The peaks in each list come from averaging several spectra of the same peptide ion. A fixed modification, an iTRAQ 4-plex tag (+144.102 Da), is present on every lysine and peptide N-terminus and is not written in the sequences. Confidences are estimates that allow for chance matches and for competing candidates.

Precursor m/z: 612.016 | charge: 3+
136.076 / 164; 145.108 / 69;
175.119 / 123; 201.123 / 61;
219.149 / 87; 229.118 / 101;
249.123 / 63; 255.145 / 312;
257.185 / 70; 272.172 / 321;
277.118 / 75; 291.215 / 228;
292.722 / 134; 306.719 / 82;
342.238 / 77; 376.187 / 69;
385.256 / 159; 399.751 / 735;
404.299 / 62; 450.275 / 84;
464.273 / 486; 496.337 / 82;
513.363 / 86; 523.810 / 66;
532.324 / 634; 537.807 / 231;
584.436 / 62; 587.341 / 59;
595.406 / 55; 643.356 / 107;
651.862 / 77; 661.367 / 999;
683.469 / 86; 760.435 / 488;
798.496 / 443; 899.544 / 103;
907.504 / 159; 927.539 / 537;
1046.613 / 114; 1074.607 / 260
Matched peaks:
175.119 y1 +R
272.172 y2 +P
385.256 y3 +L
532.324 y4 +F
661.367 y5 +E
760.435 y6 +V
907.504 y7 +F
513.363 b3 +RVL
257.185 b3²⁺
306.719 b4²⁺ +V
683.469 b5 +A
342.238 b5²⁺
798.496 b6 +D
399.751 b6²⁺
927.539 b7 +E
464.273 b7²⁺
1074.607 b8 +F
537.807 b8²⁺
587.341 b9²⁺ +V
651.862 b10²⁺ +E
255.145 y2-NH3
643.356 y5-H2O
496.337 b3-NH3
595.406 b4-NH3
899.544 a7
1046.613 a8
201.123 internal VE-CO
229.118 internal VE
249.123 internal EF-CO
277.118 internal EF
376.187 internal EFV
145.108 whole tag
Call: RVLVADEFVEFLPR
Confidence: 99%
Modified residues: only the fixed ones
Molecular formula: C83[13C]3H136N21[15N]O22
Calculated monoisotopic mass: 1833.0271 Da
Share of listed intensity explained: 89%
Backbone bonds with an ion: 11 of 13

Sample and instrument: Sample origin: Plasmodium falciparum. Spectra were acquired by HCD fragmentation.